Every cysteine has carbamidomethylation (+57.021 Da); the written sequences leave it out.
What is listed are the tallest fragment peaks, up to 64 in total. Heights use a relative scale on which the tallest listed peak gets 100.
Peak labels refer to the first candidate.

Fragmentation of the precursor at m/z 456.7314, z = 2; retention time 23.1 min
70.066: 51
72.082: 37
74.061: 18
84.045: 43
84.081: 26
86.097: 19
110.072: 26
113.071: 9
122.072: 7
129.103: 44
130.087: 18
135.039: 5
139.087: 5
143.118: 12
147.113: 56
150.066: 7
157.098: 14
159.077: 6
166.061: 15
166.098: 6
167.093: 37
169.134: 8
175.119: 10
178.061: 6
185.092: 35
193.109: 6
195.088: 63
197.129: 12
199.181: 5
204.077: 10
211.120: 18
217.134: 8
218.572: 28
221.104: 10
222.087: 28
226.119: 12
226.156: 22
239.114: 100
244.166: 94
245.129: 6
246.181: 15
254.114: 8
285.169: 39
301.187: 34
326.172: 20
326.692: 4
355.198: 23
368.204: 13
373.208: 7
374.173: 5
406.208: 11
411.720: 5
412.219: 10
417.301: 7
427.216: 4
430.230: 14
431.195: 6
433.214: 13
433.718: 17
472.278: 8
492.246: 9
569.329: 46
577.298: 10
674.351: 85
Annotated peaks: y1 at 147.113; y2 at 244.166; y3 at 301.187; y4 at 430.230; y5 at 577.298; y6 at 674.351; y7(2+) at 406.208; b2 at 239.114; y1-H2O at 129.103; y1-NH3 at 130.087; y2-H2O at 226.156; y4-H2O at 412.219; b2-H2O at 221.104; a1 at 74.061; a2 at 211.120; int PF-CO at 217.134; int PF at 245.129; int PFE at 374.173; int PFEG at 431.195; P immonium at 70.066; E-H2O immonium at 84.045; K-NH3 immonium at 84.081; H immonium at 110.072
Leading candidate: THPFEGPK
Confidence: 99%
Precursor mass error: -2.0 ppm; Explained intensity: 53%; Cleavages seen: 7 of 7; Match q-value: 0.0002; From protein: Large ribosomal subunit protein mL38 (mRpL38, Q9VY48); Species: Drosophila melanogaster

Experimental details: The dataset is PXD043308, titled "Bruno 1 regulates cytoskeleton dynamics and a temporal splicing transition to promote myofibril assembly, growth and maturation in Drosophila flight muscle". organism=Drosophila melanogaster. Sample details: material: flight muscle. enzyme=trypsin. Acquisition details: instrument Q Exactive HF, fragmentation HCD.